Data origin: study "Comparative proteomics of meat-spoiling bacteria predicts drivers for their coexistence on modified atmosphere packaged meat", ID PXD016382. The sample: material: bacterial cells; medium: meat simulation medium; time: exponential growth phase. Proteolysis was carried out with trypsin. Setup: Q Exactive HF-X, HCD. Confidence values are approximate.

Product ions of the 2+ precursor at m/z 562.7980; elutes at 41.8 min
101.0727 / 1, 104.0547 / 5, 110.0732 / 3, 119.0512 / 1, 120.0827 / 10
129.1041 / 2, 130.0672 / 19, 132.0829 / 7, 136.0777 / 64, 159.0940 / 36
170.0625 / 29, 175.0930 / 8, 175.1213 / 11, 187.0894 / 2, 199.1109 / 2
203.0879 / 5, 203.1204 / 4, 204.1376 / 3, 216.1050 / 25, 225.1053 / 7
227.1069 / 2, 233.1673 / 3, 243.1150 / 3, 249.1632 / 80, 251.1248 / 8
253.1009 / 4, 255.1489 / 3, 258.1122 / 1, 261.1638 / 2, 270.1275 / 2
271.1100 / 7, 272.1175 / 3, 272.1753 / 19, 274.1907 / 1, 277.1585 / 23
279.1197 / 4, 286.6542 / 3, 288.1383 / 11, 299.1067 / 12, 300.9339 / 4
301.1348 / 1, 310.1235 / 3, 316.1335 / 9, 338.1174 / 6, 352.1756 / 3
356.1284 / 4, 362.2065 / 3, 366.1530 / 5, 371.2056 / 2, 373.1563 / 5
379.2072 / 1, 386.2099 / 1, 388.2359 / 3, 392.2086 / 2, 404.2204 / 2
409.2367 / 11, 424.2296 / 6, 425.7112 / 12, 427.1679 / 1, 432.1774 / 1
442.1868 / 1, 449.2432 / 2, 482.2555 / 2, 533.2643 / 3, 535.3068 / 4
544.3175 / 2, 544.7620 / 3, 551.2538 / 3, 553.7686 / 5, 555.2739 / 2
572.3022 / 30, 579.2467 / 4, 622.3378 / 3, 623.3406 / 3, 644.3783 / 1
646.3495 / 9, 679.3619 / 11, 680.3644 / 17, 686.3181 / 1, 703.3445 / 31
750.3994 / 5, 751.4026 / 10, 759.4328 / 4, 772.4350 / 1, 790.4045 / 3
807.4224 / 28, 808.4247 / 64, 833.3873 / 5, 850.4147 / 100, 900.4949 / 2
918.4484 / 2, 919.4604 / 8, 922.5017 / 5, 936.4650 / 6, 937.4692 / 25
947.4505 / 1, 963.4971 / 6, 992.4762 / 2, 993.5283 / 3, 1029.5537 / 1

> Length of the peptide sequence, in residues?
Its length is 9 residues.

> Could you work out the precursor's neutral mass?
In daltons, 1123.581, from (m/z − 1.00728) × 2.

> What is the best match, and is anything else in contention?
MAYILEQEK, probability 90%

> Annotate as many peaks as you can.
101.0727 [imm(Q)], 104.0547 [imm(M)], 129.1041 [y1-H2O], 136.0777 [imm(Y)], 175.0930 [a2], 203.0879 [b2], 366.1530 [b3], 386.2099 [y3-H2O], 404.2204 [y3], 533.2643 [y4], 646.3495 [y5], 759.4328 [y6], 922.5017 [y7]
Likely co-fragmented peptide: WEGAGSFNVR, charge 2, m/z 561.78; its peaks: 175.1213 [y1], 274.1907 [y2], 316.1335 [b2], 373.1563 [b3], 388.2359 [y3], 535.3068 [y4], 622.3378 [y5], 679.3619 [y6], 750.3994 [y7], 807.4224 [y8], 936.4650 [y9]